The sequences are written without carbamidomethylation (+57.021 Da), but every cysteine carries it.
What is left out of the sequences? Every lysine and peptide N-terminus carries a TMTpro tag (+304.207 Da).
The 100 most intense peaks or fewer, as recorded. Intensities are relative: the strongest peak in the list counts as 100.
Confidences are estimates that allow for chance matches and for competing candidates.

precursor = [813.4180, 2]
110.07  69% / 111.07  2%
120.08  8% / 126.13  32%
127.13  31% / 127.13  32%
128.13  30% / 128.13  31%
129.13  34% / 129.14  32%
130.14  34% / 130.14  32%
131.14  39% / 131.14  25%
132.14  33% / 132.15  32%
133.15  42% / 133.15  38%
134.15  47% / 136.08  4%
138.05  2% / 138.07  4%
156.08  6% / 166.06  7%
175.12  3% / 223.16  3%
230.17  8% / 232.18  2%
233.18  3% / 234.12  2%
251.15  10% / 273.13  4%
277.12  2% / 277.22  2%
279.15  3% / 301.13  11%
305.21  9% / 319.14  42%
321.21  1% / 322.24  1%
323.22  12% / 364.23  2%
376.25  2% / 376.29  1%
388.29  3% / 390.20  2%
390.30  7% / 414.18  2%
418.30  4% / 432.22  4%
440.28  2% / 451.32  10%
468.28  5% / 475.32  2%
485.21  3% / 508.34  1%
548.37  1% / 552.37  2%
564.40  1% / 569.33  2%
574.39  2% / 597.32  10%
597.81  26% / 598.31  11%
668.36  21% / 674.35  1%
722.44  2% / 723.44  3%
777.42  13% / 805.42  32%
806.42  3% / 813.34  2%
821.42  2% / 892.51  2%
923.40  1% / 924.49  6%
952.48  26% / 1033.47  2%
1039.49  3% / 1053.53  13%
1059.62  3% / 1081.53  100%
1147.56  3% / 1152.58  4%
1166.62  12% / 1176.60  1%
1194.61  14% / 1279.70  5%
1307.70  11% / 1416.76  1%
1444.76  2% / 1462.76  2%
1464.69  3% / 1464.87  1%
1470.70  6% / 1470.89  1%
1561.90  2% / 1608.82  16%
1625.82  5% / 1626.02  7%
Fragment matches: 319.14 [y2 +HY], 432.22 [y3 +L], 674.35 [y5 +EL], 821.42 [y6 +F], 468.28 [b1 +Y], 597.32 [b2 +E], 668.36 [b3 +A], 805.42 [b4 +H], 952.48 [b5 +F], 1081.53 [b6 +E], 1194.61 [b7 +L], 597.81 [b7++], 1307.70 [b8 +L], 1444.76 [b9 +H], 301.13 [y2-H2O], 1176.60 [b7-H2O], 440.28 [a1], 569.33 [a2], 777.42 [a4], 924.49 [a5], 1053.53 [a6], 1166.62 [a7], 1279.70 [a8], 1416.76 [a9], 1625.82 [prec], 223.16 [int LH-CO], 251.15 [int LH], 277.12 [int FE], 364.23 [int LLH], 390.20 [int FEL], 414.18 [int HFE], 485.21 [int EAHF], 110.07 [imm H], 120.08 [imm F], 136.08 [imm Y], 305.21 [intact tag], 126.13 [tag reporter], 127.13 [tag reporter], 127.13 [tag reporter], 128.13 [tag reporter], 128.13 [tag reporter], 129.13 [tag reporter], 129.14 [tag reporter], 130.14 [tag reporter], 130.14 [tag reporter], 131.14 [tag reporter], 131.14 [tag reporter], 132.14 [tag reporter], 132.15 [tag reporter], 133.15 [tag reporter], 133.15 [tag reporter], 134.15 [tag reporter], 111.07 [imm H M+1], 598.31 [b7++ M+1], 806.42 [b4 M+1]
Leading candidate: YEAHFELLHY, 0.99
Precursor mass error: +0.3 ppm | Intensity explained: 87% | Bonds covered: 9 of 9 | Protein match: Myosin heavy chain, cardiac muscle isoform isoform X3 (LOC103050634, A0A9F2QWV4) | Protein positions: 663-672 | Species: Python bivittatus | Order not fixed by the main ion series: none

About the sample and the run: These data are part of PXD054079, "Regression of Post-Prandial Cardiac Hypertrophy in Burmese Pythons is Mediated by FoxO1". Species sampled: Python bivittatus. Recorded for this sample: material: heart ventricle tissue; mixed: pooled feeding timepoints (TMT multiplex). Protein digestion was performed with trypsin. Data acquired on Q Exactive HF-X. The software merged each recognised isotope cluster into one peak at charge 1.